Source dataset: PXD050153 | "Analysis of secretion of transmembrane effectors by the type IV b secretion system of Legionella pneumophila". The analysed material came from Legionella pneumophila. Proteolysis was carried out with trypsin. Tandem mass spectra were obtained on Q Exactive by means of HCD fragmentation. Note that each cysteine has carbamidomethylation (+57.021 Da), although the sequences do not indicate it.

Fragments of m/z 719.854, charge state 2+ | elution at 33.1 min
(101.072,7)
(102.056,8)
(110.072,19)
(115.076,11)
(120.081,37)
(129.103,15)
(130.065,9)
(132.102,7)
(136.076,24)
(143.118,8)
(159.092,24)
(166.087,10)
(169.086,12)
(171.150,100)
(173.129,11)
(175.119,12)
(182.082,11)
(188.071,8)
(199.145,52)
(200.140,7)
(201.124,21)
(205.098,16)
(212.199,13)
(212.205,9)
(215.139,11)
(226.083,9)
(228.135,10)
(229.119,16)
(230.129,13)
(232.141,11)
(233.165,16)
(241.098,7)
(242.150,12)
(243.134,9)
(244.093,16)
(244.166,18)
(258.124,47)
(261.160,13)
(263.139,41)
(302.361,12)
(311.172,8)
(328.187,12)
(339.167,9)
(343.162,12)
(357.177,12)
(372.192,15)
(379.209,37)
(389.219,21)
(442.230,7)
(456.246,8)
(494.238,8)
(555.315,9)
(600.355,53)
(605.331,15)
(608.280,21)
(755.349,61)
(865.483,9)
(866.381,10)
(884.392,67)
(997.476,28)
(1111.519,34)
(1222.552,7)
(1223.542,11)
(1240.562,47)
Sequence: VVENLEFNDFGR
Confidence: 0.99
Competing matches: none
Mods: none
Theoretical neutral mass: 1437.6888 Da
Share of listed intensity explained: 59%
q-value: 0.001
Protein: Malate dehydrogenase (mdh, Q5ZT13)
Protein positions: 295-306
Precursor neutral mass: 1437.693 Da
Labelled peaks:
102.056,imm E
120.081,imm F
171.150,a(2)
175.119,y(1)
199.145,b(2)
200.140,internal-NL-CO
201.124,internal-VE-CO
205.098,internal-FG
215.139,internal-LE-CO
226.083,internal-EN-H2O
228.135,internal-NL
229.119,internal-VE
232.141,y(2)
243.134,internal-LE
244.093,internal-EN
328.187,b(3)
339.167,internal-ENL-H2O
343.162,internal-VEN
357.177,internal-ENL
379.209,y(3)
442.230,b(4)
456.246,internal-VENL
494.238,y(4)
555.315,b(5)
608.280,y(5)
755.349,y(6)
866.381,y(7)-H2O
884.392,y(7)
997.476,y(8)
1111.519,y(9)
1222.552,y(10)-H2O
1223.542,y(10)-NH3
1240.562,y(10)